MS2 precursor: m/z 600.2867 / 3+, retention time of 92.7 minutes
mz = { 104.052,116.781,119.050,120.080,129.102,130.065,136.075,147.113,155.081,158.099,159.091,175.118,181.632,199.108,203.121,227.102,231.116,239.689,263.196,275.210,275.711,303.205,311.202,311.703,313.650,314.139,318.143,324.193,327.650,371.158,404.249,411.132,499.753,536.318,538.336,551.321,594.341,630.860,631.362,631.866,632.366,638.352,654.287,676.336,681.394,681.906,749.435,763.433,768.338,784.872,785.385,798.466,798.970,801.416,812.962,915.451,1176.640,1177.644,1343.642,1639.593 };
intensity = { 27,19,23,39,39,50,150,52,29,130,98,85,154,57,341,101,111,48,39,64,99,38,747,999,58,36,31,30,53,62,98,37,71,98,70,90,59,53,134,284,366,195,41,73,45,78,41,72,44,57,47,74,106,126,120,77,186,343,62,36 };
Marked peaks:
y(1)	147.113
y(3)	303.205
y(4)	404.249
y(5)	551.321
y(6)	638.352
y(7)	801.416
y(8)	915.451
y(14)++	784.872
b(2)	231.116
y(1)-H2O	129.102
a(2)	203.121
PESG internal	371.158
PESGPW internal	654.287
immonium M	104.052
immonium F	120.080
immonium Y	136.075
immonium W	159.091
Matches:
  MVPESGPWNYSFTGVK - high, 99%
Error: -0.7 ppm; Intensity explained: 23%; Measured neutral mass: 1797.838 Da; Specificity: one end was not made by the enzyme; Order not fixed by the main ion series: M1-V2, P3-W8, G14-V15

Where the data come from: The sample analysed here came from Arabidopsis thaliana. Sample details: genotype: DCS3 overexpression (HA tag); treatment: immunoprecipitation bait DCS3 (HA tag). Proteins were digested with trypsin. Data were collected with HCD fragmentation on Orbitrap Fusion.